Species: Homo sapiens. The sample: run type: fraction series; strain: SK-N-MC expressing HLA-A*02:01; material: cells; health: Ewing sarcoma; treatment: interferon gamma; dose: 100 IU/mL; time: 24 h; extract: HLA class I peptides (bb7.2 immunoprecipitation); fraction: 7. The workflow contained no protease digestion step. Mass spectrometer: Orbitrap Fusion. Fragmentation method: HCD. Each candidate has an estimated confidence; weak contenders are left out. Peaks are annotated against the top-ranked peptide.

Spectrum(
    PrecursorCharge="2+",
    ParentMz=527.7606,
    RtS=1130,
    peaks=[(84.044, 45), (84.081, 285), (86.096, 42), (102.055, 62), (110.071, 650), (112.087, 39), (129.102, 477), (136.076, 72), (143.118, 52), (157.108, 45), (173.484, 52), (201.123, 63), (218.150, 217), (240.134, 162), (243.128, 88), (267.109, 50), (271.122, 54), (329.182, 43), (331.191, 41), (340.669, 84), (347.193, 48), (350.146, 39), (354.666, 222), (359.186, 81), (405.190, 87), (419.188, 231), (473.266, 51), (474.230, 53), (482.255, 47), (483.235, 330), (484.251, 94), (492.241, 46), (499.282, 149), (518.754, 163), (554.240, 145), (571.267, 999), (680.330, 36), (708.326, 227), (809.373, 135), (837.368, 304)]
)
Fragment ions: 218.150 -> y(2) +KA, 347.193 -> y(3) +E, 484.251 -> y(4) +H, 359.186 -> b(3) +RMA, 571.267 -> b(5) +PD, 708.326 -> b(6) +H, 354.666 -> b(6)++, 837.368 -> b(7) +E, 419.188 -> b(7)++, 483.235 -> b(8)++ +K, 201.123 -> y(2)-NH3, 329.182 -> y(3)-H2O, 271.122 -> b(2)-NH3, 554.240 -> b(5)-NH3, 474.230 -> b(8)-H2O++, 331.191 -> a(3), 680.330 -> a(6), 809.373 -> a(7), 518.754 -> parent-H2O++, 267.109 -> internal HE, 350.146 -> internal PDH, 84.044 -> Imm-E-H2O, 84.081 -> Imm-K-NH3, 102.055 -> Imm-E, 110.071 -> Imm-H, 112.087 -> Imm-R-NH3
Putative IDs:
- RMAPDHEKA - 99%
PTMs: none
Chemical formula: C43H71N15O14S
Calculated mass: 1053.5026 Da
Precursor mass error: +3.9 ppm
Cleavages seen: 5 of 8
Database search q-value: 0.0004
From protein: DnaJ homolog subfamily C member 7 (DNAJC7, Q99615)
Protein's organism: Homo sapiens
Precursor neutral mass: 1053.507 Da
Stretches of unproven order: R1-A3, P4-D5